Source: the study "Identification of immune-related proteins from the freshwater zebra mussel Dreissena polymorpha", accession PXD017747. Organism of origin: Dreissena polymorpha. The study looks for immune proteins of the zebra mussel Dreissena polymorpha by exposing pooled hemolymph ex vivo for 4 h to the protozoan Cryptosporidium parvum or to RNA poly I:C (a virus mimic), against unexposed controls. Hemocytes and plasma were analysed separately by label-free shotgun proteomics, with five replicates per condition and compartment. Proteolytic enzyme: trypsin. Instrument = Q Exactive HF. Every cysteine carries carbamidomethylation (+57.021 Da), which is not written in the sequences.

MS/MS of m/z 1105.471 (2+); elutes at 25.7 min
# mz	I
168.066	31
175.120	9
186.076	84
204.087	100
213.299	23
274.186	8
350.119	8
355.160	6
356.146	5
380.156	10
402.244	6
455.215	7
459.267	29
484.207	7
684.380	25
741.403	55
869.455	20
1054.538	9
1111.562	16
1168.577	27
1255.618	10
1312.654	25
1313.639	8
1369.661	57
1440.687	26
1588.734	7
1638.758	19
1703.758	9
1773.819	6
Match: MAM[Oxidation]SADM[Oxidation]AGGSGGGQQGPQGQVR, probability 65%; else M[Oxidation]AMSADM[Oxidation]AGGSGGGQQGPQGQVR, probability 30%
From protein: Uncharacterized protein (DPMN_108715, A0A9D4K9F4)
Taxon: Dreissena polymorpha
Observed mass: 2208.927 Da
Annotation (best match):
* 175.12 = y1
* 274.19 = y2
* 350.12 = b3
* 402.24 = y3
* 459.27 = y4
* 684.38 = y6
* 741.40 = y7
* 869.46 = y8
* 1054.54 = y10
* 1111.56 = y11
* 1168.58 = y12
* 1255.62 = y13
* 1312.65 = y14
* 1369.66 = y15
* 1440.69 = y16
* 1638.76 = y18-64
* 1773.82 = y19